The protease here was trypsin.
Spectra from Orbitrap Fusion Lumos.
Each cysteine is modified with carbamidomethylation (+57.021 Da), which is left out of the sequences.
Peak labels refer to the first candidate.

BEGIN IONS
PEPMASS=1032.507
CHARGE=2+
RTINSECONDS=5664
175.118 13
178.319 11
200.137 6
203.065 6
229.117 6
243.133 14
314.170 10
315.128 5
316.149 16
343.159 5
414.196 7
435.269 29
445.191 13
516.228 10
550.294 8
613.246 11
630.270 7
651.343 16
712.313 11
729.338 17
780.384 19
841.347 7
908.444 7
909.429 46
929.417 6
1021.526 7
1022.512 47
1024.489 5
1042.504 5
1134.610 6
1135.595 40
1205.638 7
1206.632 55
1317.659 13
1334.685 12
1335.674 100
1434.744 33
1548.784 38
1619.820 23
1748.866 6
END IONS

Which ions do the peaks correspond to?
175.118 = y(1) +R, 435.269 = y(3) +FL, 550.294 = y(4) +D, 651.343 = y(5) +T, 780.384 = y(6) +E, 909.429 = y(7) +Q[Deamidated], 1022.512 = y(8) +I, 1135.595 = y(9) +L, 1206.632 = y(10) +A, 1335.674 = y(11) +E, 1434.744 = y(12) +V, 1548.784 = y(13) +N, 1619.820 = y(14) +A, 1748.866 = y(15) +E, 203.065 = b(2) +SD, 316.149 = b(3) +L, 445.191 = b(4) +E, 516.228 = b(5) +A, 630.270 = b(6) +N, 729.338 = b(7) +V, 929.417 = b(9) +EA, 1042.504 = b(10) +L, 1317.659 = y(11)-H2O, 613.246 = b(6)-NH3, 712.313 = b(7)-NH3, 841.347 = b(8)-NH3, 1024.489 = b(10)-H2O, 229.117 = int(DL), 243.133 = int(LE), 314.170 = int(LEA), 315.128 = int(EAN), 343.159 = int(NVE), 414.196 = int(EANV)

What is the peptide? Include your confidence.
SDLEANVEALIQ[Deamidated]ETDFLR (99%)

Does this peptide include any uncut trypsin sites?
Zero.

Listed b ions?
b2, b3, b4, b5, b6, b7, b9 and b10.

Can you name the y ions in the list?
y1, y3, y4, y5, y6, y7, y8, y9, y10, y11, y12, y13, y14 and y15.

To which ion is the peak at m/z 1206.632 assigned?
m/z 1206.632 is y(10): the last 10 residues (ALIQETDFLR), charge 1+.